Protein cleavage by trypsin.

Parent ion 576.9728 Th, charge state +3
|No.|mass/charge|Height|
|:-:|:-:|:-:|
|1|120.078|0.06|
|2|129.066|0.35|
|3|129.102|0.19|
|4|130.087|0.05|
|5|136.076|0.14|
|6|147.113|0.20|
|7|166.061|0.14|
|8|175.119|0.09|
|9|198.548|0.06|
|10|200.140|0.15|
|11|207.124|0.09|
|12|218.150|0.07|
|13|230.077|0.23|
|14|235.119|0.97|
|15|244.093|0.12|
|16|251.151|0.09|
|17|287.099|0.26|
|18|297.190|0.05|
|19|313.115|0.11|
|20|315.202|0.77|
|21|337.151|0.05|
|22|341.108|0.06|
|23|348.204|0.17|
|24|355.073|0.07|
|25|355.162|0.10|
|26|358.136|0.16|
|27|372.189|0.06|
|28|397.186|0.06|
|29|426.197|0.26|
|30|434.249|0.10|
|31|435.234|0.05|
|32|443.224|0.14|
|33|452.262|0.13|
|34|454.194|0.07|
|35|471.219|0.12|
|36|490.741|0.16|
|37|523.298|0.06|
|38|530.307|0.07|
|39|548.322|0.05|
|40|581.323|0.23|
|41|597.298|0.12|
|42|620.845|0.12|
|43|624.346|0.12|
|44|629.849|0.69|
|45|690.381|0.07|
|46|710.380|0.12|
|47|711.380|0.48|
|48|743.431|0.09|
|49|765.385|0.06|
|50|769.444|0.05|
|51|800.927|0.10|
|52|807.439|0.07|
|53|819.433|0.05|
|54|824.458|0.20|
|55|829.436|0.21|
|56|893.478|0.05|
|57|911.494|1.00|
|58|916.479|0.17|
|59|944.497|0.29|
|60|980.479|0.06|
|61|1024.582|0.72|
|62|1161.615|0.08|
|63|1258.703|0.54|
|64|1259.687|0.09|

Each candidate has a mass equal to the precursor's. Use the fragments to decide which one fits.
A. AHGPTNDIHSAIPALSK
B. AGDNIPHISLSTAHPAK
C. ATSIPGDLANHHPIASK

Best fit: B

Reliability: 99%
Assigned peaks: b2 129.066, y1-H2O 129.102, y1-NH3 130.087, y1 147.113, y2-H2O 200.140, int PH-CO 207.124, y2 218.150, int DN 230.077, int PH 235.119, b3 244.093, int HI 251.151, int GDN 287.099, y3-H2O 297.190, y3 315.202, b4-NH3 341.108, int IPH 348.204, b4 358.136, int STAH 397.186, y4-H2O 434.249, y4-NH3 435.234, a5 443.224, y4 452.262, b5-NH3 454.194, b5 471.219, y5 523.298, int PHISL 548.322, y11 2+ 581.323, y12-H2O 2+ 620.845, y6 624.346, y12 2+ 629.849, y7 711.380, y15 2+ 800.927, y8-NH3 807.439, y8 824.458, y16 2+ 829.436, y9-H2O 893.478, y9 911.494, y10 1024.582